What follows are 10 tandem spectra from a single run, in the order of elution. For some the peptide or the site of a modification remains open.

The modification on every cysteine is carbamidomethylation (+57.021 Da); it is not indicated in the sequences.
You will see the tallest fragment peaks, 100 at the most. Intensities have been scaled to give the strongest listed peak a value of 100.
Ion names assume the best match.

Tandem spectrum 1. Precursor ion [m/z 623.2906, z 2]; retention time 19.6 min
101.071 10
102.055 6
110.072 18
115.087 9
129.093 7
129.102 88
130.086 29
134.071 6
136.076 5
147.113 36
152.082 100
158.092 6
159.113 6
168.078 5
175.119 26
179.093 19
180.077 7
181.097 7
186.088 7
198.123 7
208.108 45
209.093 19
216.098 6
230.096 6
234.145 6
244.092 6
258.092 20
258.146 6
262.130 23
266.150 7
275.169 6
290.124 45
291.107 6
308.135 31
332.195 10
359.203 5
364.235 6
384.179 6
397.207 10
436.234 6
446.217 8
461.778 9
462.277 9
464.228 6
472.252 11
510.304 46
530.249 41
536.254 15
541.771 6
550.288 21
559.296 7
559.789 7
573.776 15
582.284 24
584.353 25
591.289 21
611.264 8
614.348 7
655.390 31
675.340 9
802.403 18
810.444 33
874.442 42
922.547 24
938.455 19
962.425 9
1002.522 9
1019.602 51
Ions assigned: no ion series assigned
Candidate sequences: no confident match
Some peaks fit a peptide that may have been co-isolated: QPPPAVAPKPSR [z=2] - y1 (175.119), y3 (359.203), y5 (584.353), y6 (655.390), y9 (922.547), y10 (1019.602)

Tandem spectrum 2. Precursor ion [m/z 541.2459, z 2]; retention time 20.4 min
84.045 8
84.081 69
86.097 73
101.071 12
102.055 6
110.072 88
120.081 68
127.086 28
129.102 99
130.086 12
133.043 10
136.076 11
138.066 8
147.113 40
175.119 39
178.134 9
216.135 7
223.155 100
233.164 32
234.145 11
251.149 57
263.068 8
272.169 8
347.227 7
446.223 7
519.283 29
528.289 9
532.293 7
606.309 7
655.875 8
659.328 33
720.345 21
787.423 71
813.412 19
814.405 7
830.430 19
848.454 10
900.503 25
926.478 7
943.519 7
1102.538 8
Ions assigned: no ion series assigned
Candidate sequences: unknown

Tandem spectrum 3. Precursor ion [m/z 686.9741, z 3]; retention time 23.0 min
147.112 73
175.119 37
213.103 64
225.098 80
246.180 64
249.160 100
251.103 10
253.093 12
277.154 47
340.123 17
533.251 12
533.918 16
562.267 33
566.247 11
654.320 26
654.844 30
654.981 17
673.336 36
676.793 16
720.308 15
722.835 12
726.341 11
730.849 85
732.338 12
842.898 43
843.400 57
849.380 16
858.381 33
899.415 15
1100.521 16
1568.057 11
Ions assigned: no ion series assigned
Candidate sequences: none found

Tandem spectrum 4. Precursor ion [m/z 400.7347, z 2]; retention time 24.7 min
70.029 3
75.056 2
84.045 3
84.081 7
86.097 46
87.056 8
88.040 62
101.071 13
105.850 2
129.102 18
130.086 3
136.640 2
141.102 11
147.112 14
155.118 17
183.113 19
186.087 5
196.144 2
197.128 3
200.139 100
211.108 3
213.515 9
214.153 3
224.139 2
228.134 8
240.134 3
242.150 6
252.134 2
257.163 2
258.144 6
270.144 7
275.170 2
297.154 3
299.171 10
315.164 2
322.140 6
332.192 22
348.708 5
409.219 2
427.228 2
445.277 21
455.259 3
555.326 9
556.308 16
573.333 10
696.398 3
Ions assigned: a2 (200.139), imm. L/I (86.097), y3 (332.192), y4 (445.277), y1-H2O (129.102), y5-NH3 (556.308), y1 (147.112), imm. Q (101.071), y5 (573.333), int QLG (299.171), a1 (87.056), b2 (228.134), imm. K-NH3 (84.081), y2-NH3 (258.144), int IQ (242.150), int GQ (186.087), imm. Q-NH3 (84.045), y1-NH3 (130.086), int IQ-CO (214.153), b2-NH3 (211.108), int QLGQ (427.228), y3-NH3 (315.164), y2 (275.170)
Candidate sequences:
#1 NIQLGQK [fairly high, 90%]
Formula: C34H61N11O11; Calculated mass: 799.4552 Da; Matched intensity: 65%; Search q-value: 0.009

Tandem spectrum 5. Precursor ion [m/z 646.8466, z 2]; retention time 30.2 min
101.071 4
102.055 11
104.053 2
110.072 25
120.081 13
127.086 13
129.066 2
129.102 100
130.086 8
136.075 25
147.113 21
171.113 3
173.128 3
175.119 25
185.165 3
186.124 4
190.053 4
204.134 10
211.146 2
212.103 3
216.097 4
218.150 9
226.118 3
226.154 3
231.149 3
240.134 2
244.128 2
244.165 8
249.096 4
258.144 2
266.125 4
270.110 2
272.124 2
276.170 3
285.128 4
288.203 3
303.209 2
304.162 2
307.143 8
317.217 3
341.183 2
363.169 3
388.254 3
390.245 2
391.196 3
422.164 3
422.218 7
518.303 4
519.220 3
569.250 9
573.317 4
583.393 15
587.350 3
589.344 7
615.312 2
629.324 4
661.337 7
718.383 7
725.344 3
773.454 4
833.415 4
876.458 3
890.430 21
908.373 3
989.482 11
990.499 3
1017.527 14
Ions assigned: y1-H2O (129.102), y1 (147.113), y10 (1017.527), imm. F (120.081), imm. E (102.055), y2 (218.150), y1-NH3 (130.086), y11++ (573.317), imm. Q (101.071), y8 (773.454), b3 (391.196), b2 (276.170), y4 (388.254), y6 (587.350), y3 (317.217)
Candidate sequences:
#1 FKDESVAQAVAK [high, 98%]
Formula: C57H93N15O19; Calculated mass: 1291.6772 Da; Matched intensity: 40%; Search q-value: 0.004

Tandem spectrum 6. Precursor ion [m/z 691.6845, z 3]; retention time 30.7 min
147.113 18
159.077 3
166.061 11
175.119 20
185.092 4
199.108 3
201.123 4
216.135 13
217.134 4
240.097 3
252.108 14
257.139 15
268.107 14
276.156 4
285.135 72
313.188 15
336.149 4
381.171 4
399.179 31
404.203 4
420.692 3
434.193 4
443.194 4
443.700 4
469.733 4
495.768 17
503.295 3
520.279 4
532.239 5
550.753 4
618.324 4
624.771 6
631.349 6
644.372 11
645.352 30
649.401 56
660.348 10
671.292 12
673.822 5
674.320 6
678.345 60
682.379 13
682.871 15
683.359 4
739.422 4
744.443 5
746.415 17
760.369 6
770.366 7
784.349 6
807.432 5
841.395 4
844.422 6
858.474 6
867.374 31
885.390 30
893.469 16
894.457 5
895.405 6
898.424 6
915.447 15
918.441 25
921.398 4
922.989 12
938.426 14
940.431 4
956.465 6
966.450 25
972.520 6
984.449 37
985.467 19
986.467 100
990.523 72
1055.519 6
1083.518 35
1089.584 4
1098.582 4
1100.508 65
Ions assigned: no ion series assigned
Candidate sequences: none found

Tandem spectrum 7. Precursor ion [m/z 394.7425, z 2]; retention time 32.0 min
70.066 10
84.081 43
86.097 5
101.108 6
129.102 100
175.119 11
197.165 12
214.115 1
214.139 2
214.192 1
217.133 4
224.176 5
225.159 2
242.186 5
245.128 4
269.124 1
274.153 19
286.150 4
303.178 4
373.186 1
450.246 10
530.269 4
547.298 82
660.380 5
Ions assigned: no ion series assigned
Candidate sequences: no reliable match

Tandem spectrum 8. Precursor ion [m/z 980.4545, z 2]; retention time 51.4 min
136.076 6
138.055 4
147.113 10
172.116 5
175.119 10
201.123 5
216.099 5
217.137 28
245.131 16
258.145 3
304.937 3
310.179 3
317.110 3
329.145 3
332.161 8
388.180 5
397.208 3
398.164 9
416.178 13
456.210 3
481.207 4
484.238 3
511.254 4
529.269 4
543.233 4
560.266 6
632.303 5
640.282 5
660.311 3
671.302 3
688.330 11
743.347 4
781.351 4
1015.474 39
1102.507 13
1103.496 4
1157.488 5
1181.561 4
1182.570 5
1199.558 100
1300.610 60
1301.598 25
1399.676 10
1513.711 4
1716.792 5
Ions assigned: no ion series assigned
Candidate sequences: no peptide assigned

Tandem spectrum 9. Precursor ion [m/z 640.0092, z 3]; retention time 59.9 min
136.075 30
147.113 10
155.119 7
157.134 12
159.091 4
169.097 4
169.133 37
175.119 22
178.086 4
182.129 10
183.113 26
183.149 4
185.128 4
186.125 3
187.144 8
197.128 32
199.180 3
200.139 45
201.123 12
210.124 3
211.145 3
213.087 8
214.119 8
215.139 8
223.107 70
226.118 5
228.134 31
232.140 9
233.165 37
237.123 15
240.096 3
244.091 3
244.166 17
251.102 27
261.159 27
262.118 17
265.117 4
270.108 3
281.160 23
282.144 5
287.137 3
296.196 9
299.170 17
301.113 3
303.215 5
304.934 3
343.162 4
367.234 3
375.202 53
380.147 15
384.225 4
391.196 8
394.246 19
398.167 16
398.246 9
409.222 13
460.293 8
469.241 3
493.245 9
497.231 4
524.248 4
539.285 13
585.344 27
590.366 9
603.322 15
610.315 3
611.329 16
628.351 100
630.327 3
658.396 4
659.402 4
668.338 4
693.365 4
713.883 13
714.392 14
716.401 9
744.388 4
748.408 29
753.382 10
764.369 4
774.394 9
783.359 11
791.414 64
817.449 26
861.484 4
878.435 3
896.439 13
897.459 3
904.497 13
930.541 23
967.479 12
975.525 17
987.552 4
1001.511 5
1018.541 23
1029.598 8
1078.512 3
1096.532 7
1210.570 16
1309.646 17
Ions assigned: no ion series assigned
Candidate sequences: no confident match

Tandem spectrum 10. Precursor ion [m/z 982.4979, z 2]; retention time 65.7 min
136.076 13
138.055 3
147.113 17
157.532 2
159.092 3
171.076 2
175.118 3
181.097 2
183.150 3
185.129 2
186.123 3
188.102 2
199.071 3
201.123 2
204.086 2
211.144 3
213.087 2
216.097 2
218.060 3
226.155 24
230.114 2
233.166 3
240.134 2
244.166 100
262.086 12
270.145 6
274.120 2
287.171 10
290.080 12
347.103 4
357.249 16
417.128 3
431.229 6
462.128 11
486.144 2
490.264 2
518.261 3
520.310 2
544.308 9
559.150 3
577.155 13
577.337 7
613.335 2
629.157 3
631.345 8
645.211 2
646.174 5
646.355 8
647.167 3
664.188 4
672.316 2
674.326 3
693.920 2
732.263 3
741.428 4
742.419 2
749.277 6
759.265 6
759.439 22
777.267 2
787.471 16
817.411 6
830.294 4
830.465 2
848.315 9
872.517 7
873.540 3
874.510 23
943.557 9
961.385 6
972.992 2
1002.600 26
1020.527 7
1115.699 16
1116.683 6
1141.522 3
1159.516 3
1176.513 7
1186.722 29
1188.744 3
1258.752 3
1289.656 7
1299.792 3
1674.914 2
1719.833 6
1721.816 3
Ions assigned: no ion series assigned
Candidate sequences: no peptide assigned
Some peaks fit a peptide that may have been co-isolated: CEGDDSIAIKSPIGYLPK [z=2] - y1 (147.113), y2 (244.166), b2 (290.080), b3 (347.103), y3 (357.249), b4 (462.128), y4 (520.310), b5 (577.155), y5 (577.337), b6 (664.188), b7 (777.267), y7 (787.471), y9 (1002.600), b11 (1176.513), y11 (1186.722), b16 (1719.833)

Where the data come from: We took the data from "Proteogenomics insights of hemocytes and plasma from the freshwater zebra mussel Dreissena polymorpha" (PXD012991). The sample was obtained from Dreissena polymorpha. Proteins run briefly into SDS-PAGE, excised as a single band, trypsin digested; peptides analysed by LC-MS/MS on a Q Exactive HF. Protease for the digest: trypsin.